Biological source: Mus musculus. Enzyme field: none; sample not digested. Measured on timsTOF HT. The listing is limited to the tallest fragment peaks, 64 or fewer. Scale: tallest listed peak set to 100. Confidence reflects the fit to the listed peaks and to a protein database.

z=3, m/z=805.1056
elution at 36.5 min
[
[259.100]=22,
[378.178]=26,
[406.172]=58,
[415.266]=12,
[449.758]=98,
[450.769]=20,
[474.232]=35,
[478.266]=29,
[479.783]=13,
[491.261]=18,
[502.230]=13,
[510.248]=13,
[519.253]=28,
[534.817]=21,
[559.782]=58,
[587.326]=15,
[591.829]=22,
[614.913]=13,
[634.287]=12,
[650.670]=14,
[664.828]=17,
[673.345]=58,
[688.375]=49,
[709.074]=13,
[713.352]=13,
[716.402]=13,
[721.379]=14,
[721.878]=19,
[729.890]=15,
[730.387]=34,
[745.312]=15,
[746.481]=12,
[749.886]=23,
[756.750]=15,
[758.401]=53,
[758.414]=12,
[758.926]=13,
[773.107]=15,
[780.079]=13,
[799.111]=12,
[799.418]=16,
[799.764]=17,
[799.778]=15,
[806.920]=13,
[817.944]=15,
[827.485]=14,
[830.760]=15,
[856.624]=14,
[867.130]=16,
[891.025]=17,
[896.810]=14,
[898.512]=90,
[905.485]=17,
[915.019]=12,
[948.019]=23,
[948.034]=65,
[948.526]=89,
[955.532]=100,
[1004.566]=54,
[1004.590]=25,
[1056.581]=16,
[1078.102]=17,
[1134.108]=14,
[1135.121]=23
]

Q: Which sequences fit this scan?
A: SGNFIDQTRVLNLGPITRQGVQ [very high, 99%]

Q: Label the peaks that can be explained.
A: {"587.326": "y5", "688.375": "y6", "898.512": "y8", "449.758": "y8^2+", "955.532": "y9", "478.266": "y9^2+", "534.817": "y10^2+", "591.829": "y11^2+", "948.034": "y17^2+", "1004.566": "y18^2+", "1078.102": "y19^2+", "1135.121": "y20^2+", "259.100": "b3", "406.172": "b4", "519.253": "b5", "634.287": "b6", "510.248": "b9^2+", "559.782": "b10^2+", "673.345": "b12^2+", "729.890": "b13^2+", "758.401": "b14^2+", "806.920": "b15^2+", "1134.108": "b21^2+", "502.230": "b5-NH3", "745.312": "b7-NH3", "664.828": "b12-NH3^2+", "721.379": "b13-NH3^2+", "749.886": "b14-NH3^2+", "905.485": "b17-NH3^2+", "378.178": "a4", "491.261": "a5", "799.111": "precursor-H2O^3+", "799.418": "precursor-NH3^3+", "721.878": "b13-NH3^2+ isotope"}

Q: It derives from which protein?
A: Uromodulin (Umod, Q91X17), residues 590 to 611.

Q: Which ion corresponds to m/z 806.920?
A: Peak m/z 806.920 -> b15^2+: the first 15 residues (SGNFIDQTRVLNLGP), charge 2+.

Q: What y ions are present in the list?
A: y5, y6, y8, y9, y10, y11, y17, y18, y19 and y20.